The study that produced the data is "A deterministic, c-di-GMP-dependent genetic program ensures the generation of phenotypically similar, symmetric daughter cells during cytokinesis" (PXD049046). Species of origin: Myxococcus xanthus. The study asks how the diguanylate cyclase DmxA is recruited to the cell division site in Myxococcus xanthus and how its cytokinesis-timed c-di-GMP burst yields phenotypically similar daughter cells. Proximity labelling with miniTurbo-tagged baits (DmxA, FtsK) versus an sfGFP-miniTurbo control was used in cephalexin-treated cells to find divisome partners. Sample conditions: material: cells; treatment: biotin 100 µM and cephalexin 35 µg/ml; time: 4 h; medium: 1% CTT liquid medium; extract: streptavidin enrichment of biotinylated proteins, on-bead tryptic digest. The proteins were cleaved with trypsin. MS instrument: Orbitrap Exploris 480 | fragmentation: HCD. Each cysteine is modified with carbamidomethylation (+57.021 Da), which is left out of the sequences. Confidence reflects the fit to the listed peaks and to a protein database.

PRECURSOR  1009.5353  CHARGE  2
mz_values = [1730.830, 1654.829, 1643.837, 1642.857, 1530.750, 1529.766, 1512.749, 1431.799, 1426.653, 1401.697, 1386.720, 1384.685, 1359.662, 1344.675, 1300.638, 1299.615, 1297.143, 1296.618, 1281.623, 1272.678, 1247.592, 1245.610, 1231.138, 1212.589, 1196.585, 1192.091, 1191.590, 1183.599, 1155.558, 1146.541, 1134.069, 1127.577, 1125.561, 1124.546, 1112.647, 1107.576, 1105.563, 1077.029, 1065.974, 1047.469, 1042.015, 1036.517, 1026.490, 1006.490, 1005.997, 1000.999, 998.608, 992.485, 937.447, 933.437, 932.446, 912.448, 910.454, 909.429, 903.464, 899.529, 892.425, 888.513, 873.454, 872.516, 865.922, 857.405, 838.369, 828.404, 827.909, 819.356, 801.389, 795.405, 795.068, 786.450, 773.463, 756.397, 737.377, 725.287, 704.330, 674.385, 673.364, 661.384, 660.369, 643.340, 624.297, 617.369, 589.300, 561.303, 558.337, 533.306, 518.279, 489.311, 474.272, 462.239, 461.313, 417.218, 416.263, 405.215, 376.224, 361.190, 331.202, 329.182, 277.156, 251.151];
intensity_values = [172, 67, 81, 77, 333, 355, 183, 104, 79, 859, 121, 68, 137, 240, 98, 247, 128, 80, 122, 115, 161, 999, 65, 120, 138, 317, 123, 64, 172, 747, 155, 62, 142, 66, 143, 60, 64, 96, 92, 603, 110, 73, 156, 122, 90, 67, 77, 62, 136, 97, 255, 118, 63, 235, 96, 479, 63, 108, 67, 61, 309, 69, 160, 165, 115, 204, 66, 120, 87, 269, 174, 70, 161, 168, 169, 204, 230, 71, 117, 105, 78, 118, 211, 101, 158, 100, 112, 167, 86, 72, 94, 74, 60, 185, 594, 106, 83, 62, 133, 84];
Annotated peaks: int(YL) 277.156, b3 376.224, int(YLQ) 405.215, y4 417.218, a4 461.313, int(YLQG) 462.239, b4 489.311, y6 589.300, b5 617.369, b6 674.385, y7 704.330, b7 773.463, y8 819.356, b8 872.516, y17++ 903.464, y9 932.446, parent-NH3++ 1000.999, y10 1047.469, y11 1146.541, y12 1245.610, y13 1344.675, y14-NH3 1384.685, y14 1401.697, y15-NH3 1512.749, y15 1529.766, y16 1642.857
Ranked matches:
* LVYLQGVVVDIDDATGQGR (confident, 99%)
Chemical formula: C88H144N24O30
Monoisotopic mass: 2017.0480 Da
Explained intensity: 43%
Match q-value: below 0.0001
Probably mixed in: LHAACALGDVFGSPSCNCNVLLDQALAR (3+), giving b2 251.151, y5 558.337, b6 624.297, y6 673.364, b7 737.377, y7 786.450, y8 899.529, b9 909.429, y10 1112.647, b11 1155.558, b12 1212.589, y11 1272.678, b13 1299.615, y12 1386.720, y15 1730.830